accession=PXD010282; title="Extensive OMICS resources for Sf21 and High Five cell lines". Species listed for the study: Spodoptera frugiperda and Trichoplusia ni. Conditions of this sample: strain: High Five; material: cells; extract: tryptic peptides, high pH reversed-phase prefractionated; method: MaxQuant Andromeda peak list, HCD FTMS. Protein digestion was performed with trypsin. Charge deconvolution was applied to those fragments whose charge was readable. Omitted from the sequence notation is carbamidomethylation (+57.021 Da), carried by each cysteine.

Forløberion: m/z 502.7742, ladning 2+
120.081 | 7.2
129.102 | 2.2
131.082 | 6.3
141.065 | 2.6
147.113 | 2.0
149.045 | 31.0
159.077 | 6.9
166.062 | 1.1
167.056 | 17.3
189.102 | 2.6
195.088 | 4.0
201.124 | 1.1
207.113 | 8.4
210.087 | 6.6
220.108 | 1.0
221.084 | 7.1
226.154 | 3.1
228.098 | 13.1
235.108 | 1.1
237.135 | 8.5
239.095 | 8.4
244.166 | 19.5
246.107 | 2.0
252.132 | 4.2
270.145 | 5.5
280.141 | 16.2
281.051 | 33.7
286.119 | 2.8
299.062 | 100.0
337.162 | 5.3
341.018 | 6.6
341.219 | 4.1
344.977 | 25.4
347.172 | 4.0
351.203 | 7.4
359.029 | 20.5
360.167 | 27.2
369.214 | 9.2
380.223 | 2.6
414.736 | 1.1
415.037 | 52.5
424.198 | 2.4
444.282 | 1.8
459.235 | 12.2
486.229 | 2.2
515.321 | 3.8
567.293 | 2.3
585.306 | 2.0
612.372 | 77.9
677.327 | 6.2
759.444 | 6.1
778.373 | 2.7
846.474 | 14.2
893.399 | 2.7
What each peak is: 147.113 [y1], 244.166 [y2], 444.282 [y4], 515.321 [y5], 612.372 [y6], 759.444 [y7], 380.223 [y7++], 846.474 [y8], 159.077 [b2], 246.107 [b3], 129.102 [y1-H2O], 226.154 [y2-H2O], 414.736 [y8-H2O++], 141.065 [b2-H2O], 228.098 [b3-H2O], 131.082 [a2], 252.132 [int(PAT-H2O)], 270.145 [int(PAT)], 369.214 [int(PATV)], 120.081 [imm F]
Best candidate: GTSFPATVPK (0.99)
Modifications: none
Formula: C46H73N11O14
Monoisotopic mass: 1003.5338 Da
Precursor mass error: +0.0 ppm
Bond coverage: 7 of 9
Protein: WD repeat and HMG-box DNA-binding protein 1 (LOC113502160, A0A7E5WFA3)
Residues: 647-656
Precursor neutral mass: 1003.534 Da